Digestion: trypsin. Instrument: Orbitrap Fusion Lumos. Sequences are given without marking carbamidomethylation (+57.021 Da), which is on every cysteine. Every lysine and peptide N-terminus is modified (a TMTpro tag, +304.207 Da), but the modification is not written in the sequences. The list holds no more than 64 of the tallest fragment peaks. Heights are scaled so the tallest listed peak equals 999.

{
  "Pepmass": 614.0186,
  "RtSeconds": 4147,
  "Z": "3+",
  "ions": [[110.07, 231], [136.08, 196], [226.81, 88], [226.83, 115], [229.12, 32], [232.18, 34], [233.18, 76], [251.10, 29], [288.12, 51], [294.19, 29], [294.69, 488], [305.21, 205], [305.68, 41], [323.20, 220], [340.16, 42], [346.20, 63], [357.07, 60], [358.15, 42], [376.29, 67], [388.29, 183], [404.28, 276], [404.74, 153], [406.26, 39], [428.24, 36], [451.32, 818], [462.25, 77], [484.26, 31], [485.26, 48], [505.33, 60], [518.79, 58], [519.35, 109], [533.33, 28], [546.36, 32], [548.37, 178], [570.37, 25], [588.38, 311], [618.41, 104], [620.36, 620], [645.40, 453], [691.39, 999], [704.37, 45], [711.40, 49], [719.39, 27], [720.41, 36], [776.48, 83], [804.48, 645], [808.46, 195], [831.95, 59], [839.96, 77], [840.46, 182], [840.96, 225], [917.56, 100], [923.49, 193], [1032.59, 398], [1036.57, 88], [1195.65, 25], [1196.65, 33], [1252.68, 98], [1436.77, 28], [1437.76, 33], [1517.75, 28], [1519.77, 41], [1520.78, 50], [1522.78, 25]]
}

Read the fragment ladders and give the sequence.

Precursor m/z 614.0186 at 3+ works out to 1839.034 Da neutral mass.

Reading the y ions from the C-terminus, with water plus a proton (19.018) as the start:
y1 451.32: +432.30 = K(+304.21)
y2 588.38: +137.06 = H
y3 645.40: +57.02 = G
y4 808.46: +163.06 = Y
y5 923.49: +115.03 = D
y6 1036.57: +113.08 = L/I
y? 1436.77: +400.20 = residues left unassigned
Delta mass, final y ion to intact peptide (MH+): 403.27 = V with the terminal +304.21

Beginning at a proton (1.007), read the b ions from the N-terminus:
b1 404.28: +403.27 = V with the terminal +304.21
b2 505.33: +101.05 = T
b3 620.36: +115.03 = D
b4 691.39: +71.03 = A
b5 804.48: +113.09 = L/I
b6 917.56: +113.08 = L/I
b7 1032.59: +115.03 = D
b8 1195.65: +163.06 = Y
b9 1252.68: +57.03 = G
End of the b ladder to MH+ - H2O: 569.35 = possibly H + K(+304.21) (order not shown)

VTDALLDYGHK, calculated mass 1839.039 Da, is the peptide that was matched. The steps do not tell L from I, so the letters chosen there are not shown by the ladders.

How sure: secure
Peak assignments:
b(4)	691.39
y(1)	451.32
b(5)	804.48
b(3)	620.36
y(2)(2+)	294.69
y(3)	645.40
b(7)	1032.59
y(2)	588.38
b(1)	404.28
imm(H)	110.07
y(3)(2+)	323.20
tag ion	305.21
imm(Y)	136.08
y(4)	808.46
y(5)	923.49
y(4)(2+)	404.74
b(6)	917.56
b(9)	1252.68
y(6)	1036.57
y(5)(2+)	462.25
a(1)	376.29
b(2)	505.33
y(6)(2+)	518.79
int TDA	288.12
int YGH	358.15
b(8) 13C	1196.65
int LD	229.12
y(10)	1436.77
y(2)-H2O	570.37
b(8)	1195.65